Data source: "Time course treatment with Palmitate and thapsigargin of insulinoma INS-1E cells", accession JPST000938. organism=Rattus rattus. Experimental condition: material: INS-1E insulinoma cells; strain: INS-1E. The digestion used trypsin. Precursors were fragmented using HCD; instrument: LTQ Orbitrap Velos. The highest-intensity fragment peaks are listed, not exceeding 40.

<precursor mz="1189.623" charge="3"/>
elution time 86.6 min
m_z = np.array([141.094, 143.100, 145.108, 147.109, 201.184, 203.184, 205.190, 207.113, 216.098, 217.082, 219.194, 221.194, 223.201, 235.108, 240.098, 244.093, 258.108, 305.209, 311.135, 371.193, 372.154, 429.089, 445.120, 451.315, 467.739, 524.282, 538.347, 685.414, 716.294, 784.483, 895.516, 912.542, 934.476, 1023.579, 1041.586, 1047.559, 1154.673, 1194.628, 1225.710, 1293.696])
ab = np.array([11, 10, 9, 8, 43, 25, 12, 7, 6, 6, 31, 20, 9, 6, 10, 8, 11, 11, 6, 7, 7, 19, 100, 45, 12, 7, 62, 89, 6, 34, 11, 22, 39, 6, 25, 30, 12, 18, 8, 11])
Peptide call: (+42.01)-ASDEGK(+304.21)LFVGGLSFDTNEQALEQVFSK(+304.21)
Assignment confidence: 90%
Runners-up: nothing close
Modifications: acetylation on the N-terminus, an iTRAQ 8-plex tag on K6 and an iTRAQ 8-plex tag on K27 | Molecular formula: C145[13C]14H248N38[15N]2O52 | Calculated monoisotopic mass: 3565.8402 Da | Cleavages seen: 12 of 26 | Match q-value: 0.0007 | Observed mass: 3565.847 Da | Residues whose order the peaks leave open: A1-K6, G10-Q19
Ions assigned: 207.113 -> int(SF-28) | 216.098 -> int(TN) | 217.082 -> int(DT) | 235.108 -> int(SF) | 240.098 -> int(EQ-18) | 244.093 -> int(NE) | 258.108 -> int(EQ) | 305.209 -> intact tag | 371.193 -> int(LEQ) | 372.154 -> int(NEQ) | 451.315 -> y1 | 467.739 -> b6^2+ | 524.282 -> b7^2+ | 538.347 -> y2 | 685.414 -> y3 | 784.483 -> y4 | 895.516 -> y5-17 | 912.542 -> y5 | 934.476 -> b6 | 1023.579 -> y6-18 | 1041.586 -> y6 | 1047.559 -> b7 | 1154.673 -> y7 | 1194.628 -> b8 | 1225.710 -> y8 | 1293.696 -> b9